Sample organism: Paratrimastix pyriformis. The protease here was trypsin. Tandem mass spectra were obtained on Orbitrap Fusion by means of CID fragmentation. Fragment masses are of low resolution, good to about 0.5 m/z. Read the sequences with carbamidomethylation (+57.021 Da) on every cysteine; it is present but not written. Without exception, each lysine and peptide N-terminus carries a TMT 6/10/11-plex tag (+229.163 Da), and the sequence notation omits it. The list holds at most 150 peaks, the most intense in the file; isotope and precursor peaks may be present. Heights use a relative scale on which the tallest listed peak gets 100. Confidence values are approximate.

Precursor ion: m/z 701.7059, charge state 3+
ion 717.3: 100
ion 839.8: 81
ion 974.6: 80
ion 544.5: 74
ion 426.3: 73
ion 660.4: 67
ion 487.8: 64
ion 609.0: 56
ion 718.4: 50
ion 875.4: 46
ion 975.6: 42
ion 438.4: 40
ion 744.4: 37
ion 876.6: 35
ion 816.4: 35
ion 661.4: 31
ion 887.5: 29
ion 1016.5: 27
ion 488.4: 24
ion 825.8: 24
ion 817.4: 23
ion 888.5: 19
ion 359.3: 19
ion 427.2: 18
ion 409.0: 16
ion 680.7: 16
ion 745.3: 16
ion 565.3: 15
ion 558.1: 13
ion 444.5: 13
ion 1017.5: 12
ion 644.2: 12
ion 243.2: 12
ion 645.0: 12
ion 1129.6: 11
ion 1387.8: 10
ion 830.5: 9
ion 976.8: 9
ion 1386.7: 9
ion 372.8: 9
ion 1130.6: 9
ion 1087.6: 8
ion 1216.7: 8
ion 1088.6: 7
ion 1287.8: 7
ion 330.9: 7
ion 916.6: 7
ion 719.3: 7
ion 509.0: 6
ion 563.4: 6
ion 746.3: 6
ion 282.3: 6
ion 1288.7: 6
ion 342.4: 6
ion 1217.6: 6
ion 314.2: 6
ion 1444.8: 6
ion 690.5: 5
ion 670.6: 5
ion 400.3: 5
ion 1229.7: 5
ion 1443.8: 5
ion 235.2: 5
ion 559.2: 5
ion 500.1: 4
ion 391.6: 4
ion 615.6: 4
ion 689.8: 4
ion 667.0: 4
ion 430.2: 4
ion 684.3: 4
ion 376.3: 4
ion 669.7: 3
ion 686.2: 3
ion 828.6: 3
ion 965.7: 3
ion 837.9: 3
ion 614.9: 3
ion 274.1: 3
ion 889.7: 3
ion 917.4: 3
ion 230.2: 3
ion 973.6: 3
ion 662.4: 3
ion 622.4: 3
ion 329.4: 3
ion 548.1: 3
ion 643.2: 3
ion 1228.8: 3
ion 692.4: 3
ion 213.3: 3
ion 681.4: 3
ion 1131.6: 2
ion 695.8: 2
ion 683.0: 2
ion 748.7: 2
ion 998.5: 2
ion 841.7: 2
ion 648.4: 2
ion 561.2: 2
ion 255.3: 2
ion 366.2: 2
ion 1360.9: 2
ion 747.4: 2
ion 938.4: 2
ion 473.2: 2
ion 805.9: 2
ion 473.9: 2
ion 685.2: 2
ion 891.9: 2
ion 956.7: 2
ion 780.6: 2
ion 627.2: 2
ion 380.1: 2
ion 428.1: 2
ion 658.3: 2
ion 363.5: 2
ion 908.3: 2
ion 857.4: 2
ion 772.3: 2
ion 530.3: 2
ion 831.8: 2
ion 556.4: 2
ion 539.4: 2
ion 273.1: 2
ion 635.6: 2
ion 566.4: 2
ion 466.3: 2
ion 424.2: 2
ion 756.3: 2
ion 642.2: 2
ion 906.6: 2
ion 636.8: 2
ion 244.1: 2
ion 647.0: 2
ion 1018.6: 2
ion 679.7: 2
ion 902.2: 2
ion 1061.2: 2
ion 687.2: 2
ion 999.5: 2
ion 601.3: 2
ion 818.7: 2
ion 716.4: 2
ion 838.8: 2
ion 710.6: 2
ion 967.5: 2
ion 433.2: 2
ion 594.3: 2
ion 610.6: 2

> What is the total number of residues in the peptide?
17 residues long.

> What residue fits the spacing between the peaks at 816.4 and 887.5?
The distance between the peaks is 71.1, which fits the residue mass of alanine (A), 71.0.

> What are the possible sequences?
{"AEQWMVLEAVGPHPGPR": "99%"}

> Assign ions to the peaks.
y7 = 717.3 | b13^2+ = 839.8 | b6 = 974.6 | y4 = 426.3 | y6 = 660.4 | b6^2+ = 487.8 | b8^2+ = 609.0 | y7 isotope = 718.4 | b5 = 875.4 | b6 isotope = 975.6 | b5^2+ = 438.4 | b4 = 744.4 | y8 = 816.4 | y6 isotope = 661.4 | y9 = 887.5 | y10 = 1016.5 | y8 isotope = 817.4 | y9 isotope = 888.5 | y7^2+ = 359.3 | y4 isotope = 427.2 | y8^2+ = 409.0 | y13^2+ = 680.7 | b4 isotope = 745.3 | y11^2+ = 565.3 | b3 = 558.1 | y9^2+ = 444.5 | y10 isotope = 1017.5 | b9^2+ = 644.2 | y11 = 1129.6 | b10 isotope = 1387.8 | b13-H2O^2+ = 830.5 | b10 = 1386.7 | b4^2+ = 372.8 | y11 isotope = 1130.6 | b7 = 1087.6 | b8 = 1216.7 | b9 = 1287.8 | b15^2+ = 916.6 | y5 = 563.4 | b9 isotope = 1288.7 | b8 isotope = 1217.6 | b11 isotope = 1444.8 | b11 = 1443.8 | b3 isotope = 559.2 | b2 = 430.2 | y12^2+ = 614.9 | y12 = 1228.8 | y10-H2O = 998.5 | y10-H2O isotope = 999.5

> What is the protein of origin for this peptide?
Serine/threonine-protein phosphatase PP1 isozyme 9 (PAPYR_125, A0ABQ8UUX6), residues 252 to 268.

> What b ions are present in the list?
b2, b3, b4, b5, b6, b7, b8, b9, b10, b11, b13 and b15.